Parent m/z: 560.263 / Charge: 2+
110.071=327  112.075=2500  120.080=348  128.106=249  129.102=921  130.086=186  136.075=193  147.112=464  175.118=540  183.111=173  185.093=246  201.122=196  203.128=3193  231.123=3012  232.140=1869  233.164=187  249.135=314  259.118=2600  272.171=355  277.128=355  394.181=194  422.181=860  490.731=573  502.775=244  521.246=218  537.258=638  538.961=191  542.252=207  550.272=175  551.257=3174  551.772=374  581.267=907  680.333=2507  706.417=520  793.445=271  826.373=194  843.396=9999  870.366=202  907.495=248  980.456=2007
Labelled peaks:
175.118 → y1 +R
232.140 → y2 +G
581.267 → y5 +SFD
680.333 → y6 +V
843.396 → y7 +Y
980.456 → y8 +H
490.731 → y8^2
277.128 → b2 +[+42.0106]-PH
826.373 → y7-NH3
259.118 → b2-H2O
422.181 → b3-H2O
521.246 → b4-H2O
112.075 → a1
249.135 → a2
551.257 → precursor-H2O^2
110.071 → immonium H
120.080 → immonium F
136.075 → immonium Y
Plausible peptides: {"[+42.0106]-PHYVSFDGR": 0.99}
PTMs: acetylation on the N-terminus
Molecular formula: C51H70N14O15
Calculated mass: 1118.5145 Da
Intensity explained: 70%
Backbone bonds with an ion: 6 of 8
Protein: IgGFc-binding protein (FCGBP, Q9Y6R7)
Position in protein: 870-878
Precursor neutral mass: 1118.511 Da

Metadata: Sample source (organism): Homo sapiens. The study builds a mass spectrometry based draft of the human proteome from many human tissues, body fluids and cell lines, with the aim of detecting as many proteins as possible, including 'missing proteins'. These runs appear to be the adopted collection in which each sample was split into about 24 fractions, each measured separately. The fragments were produced by HCD.